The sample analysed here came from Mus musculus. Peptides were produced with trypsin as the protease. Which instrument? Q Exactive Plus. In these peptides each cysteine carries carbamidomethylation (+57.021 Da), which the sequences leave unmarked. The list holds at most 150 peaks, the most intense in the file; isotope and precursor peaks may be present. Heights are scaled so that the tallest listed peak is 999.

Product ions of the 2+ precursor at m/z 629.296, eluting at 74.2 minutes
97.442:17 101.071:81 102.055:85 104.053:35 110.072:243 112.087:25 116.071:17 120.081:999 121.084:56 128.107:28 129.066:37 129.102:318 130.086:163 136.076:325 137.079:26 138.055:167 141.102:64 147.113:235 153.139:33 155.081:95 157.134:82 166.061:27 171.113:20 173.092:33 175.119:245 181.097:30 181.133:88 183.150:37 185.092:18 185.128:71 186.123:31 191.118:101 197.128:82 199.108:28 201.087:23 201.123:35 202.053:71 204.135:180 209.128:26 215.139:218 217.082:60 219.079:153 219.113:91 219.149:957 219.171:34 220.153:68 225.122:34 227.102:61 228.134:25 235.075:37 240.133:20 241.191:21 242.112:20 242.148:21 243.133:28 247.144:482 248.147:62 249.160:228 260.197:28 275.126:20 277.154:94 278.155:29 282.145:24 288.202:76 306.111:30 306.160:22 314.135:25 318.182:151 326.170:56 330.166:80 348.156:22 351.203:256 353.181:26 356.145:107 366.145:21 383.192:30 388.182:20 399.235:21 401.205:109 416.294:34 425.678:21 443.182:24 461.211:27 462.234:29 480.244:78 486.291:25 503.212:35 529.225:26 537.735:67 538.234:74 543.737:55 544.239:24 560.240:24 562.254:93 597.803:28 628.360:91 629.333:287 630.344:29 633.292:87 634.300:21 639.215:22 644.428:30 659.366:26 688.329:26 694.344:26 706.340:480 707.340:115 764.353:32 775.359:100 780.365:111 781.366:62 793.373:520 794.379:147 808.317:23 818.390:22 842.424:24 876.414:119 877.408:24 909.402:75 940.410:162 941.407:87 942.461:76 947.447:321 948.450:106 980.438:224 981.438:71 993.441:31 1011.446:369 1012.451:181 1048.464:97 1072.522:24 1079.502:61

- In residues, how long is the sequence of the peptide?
  11 residues.

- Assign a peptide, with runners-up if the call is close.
  VFAM[Oxidation]SPEEFGK
Certainty: almost certain, 99%

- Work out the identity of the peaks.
  y1 = 147.113, y2 = 204.135, y3 = 351.203, y4 = 480.244, y6 = 706.340, y7 = 793.373, y8 = 940.410, y9 = 1011.446, b2 = 247.144, b3 = 318.182, y1-H2O = 129.102, y1-NH3 = 130.086, y2-H2O = 186.123, y4-H2O = 462.234, y6-H2O = 688.329, y7-H2O = 775.359, y7-H2O++ = 388.182, y8-CH4SO = 876.414, y9-CH4SO = 947.447, y9-H2O = 993.441, a2 = 219.149, int SP = 185.092, int FA-CO = 191.118, int PE-CO = 199.108, int AM[Oxidation] = 219.079, int FA = 219.113, int PE = 227.102, int M[Oxidation]S = 235.075, int AM[Oxidation]S = 306.111, int SPE = 314.135, int PEE = 356.145, int PEEF = 503.212, Imm-E = 102.055, Imm-M = 104.053, Imm-F = 120.081, Imm-F 13C = 121.084, a2 13C = 220.153, b2 13C = 248.147, y6 13C = 707.340, y7 13C = 794.379, y8 13C = 941.407, y9-CH4SO 13C = 948.450, y9 13C = 1012.451

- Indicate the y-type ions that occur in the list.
  y1, y2, y3, y4, y6, y7, y8 and y9.